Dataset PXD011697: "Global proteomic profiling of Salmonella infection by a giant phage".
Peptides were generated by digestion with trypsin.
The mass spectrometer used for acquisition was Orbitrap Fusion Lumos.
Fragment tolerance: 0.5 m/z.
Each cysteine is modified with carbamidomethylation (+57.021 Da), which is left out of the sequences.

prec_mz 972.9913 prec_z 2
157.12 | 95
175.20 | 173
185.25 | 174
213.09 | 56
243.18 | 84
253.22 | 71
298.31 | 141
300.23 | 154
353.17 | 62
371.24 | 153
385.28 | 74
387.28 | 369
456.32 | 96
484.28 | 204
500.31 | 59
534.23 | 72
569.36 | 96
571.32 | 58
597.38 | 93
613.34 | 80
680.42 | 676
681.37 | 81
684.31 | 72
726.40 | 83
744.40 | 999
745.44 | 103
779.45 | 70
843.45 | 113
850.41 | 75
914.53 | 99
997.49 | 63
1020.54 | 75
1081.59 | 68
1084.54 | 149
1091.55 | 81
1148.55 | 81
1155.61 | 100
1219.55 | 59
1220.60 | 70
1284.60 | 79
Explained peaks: y1 +R (175.20); y3 +PD (387.28); y4 +M[Oxidation] (534.23); y6 +PL (744.40); y7 +V (843.45); y8 +A (914.53); y10 +SM[Oxidation] (1148.55); y11 +A (1219.55); b2 +AL (185.25); b3 +I (298.31); b5 +EG (484.28); b6 +I (597.38); b7 +E (726.40); b8-H2O (779.45); b11-H2O (1084.54); a5 (456.32); a6 (569.36); a2 or y1-H2O (157.12); y6 iso1 (745.44)
Proposed peptides: {"ALIEGIEASM[Oxidation]AVPLM[Oxidation]PDR": 0.99}
PTMs: oxidation on M10 and oxidation on M15
Chemical formula: C83H141N21O28S2
Precursor error: -0.8 ppm
Intensity explained: 59%
Observed mass: 1943.968 Da
Residues whose order the peaks leave open: A1-L2, E4-G5, S9-M10, P13-L14, P16-D17